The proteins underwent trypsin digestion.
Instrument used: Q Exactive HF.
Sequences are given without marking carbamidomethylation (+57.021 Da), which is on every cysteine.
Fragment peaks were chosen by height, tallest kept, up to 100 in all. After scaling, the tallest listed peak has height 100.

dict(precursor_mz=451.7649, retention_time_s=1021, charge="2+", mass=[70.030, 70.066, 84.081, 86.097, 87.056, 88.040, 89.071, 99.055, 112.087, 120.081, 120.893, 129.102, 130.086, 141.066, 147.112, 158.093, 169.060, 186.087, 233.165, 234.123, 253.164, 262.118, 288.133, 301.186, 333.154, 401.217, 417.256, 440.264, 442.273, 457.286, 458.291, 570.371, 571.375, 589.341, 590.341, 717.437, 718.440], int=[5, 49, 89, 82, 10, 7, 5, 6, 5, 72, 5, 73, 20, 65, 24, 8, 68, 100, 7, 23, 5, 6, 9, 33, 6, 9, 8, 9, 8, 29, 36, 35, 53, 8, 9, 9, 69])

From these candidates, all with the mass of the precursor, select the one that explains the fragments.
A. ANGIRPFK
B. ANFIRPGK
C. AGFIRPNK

B, namely ANFIRPGK.

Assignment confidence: very high, 99%
Assigned peaks: 70.066 imm P, 84.081 imm K-NH3, 86.097 imm L/I, 87.056 imm N, 112.087 imm R-NH3, 120.081 imm F, 129.102 y1-H2O, 130.086 y1-NH3, 147.112 y1, 158.093 a2, 169.060 b2-NH3, 186.087 b2, 234.123 internal NF-CO, 262.118 internal NF, 301.186 y3, 333.154 b3, 417.256 internal FIR, 440.264 y4-NH3, 457.286 y4, 570.371 y5, 717.437 y6